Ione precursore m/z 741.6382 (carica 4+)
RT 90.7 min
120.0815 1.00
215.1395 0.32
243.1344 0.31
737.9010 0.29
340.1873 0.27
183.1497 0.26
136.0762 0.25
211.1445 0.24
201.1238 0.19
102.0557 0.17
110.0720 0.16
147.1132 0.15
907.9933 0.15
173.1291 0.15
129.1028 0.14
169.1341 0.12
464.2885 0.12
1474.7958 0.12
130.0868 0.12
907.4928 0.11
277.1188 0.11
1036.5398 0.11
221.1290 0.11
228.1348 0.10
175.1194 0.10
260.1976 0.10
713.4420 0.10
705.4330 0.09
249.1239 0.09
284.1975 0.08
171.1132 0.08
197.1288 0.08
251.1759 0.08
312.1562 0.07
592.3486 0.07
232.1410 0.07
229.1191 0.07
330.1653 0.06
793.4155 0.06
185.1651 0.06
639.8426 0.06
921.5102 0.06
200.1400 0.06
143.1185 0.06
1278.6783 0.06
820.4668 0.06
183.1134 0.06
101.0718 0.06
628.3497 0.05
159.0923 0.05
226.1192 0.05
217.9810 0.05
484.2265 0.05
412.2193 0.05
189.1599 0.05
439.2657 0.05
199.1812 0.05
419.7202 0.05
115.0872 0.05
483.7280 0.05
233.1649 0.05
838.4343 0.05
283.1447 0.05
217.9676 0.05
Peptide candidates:
#1 LESLSAATTFEPLEPVK(gg)DTDIQGFLK: 99%
Monoisotopic mass: 2962.5175 Da
Mass error: +2.1 ppm
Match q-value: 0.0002
Species: Homo sapiens
Measured neutral mass: 2962.524 Da
Order not fixed by the main ion series: L1-E2, L4-E11, P12-E14, P15-V16, G23-F24
Fragment annotation: 147.1132 y1 +K; 260.1976 y2 +L; 464.2885 y4 +GF; 592.3486 y5 +Q; 705.4330 y6 +I; 820.4668 y7 +D; 921.5102 y8 +T; 1036.5398 y9 +D; 1278.6783 y10 +K(gg); 639.8426 y10 2+; 1474.7958 y12 +PV; 737.9010 y12 2+; 907.4928 y15 2+ +PLE; 243.1344 b2 +LE; 330.1653 b3 +S; 129.1028 y1-H2O; 130.0868 y1-NH3; 793.4155 y13-H2O 2+; 312.1562 b3-H2O; 215.1395 a2; 169.1341 int PV-CO; 173.1291 int SL-CO; 183.1134 int SL-H2O; 183.1497 int PL-CO; 197.1288 int PV; 201.1238 int SL; 211.1445 int PL; 221.1290 int TF-CO; 229.1191 int DI; 249.1239 int TF; 277.1188 int FE; 340.1873 int EPL; 439.2657 int PVK(gg); 101.0718 imm. Q; 102.0557 imm. E; 120.0815 imm. F; 907.9933 y15 2+ iso1

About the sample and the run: The sample analysed here came from Homo sapiens. Sample details: strain: U2OS; material: cells; treatment: MG132 (proteasome inhibitor); dose: 10 µM; time: 4 h; medium: DMEM with 10% fetal bovine serum; extract: diGly (K-ε-GG) antibody enrichment; fraction: pool P1. Proteolysis was carried out with trypsin. Fragmentation: HCD; instrument: Q Exactive.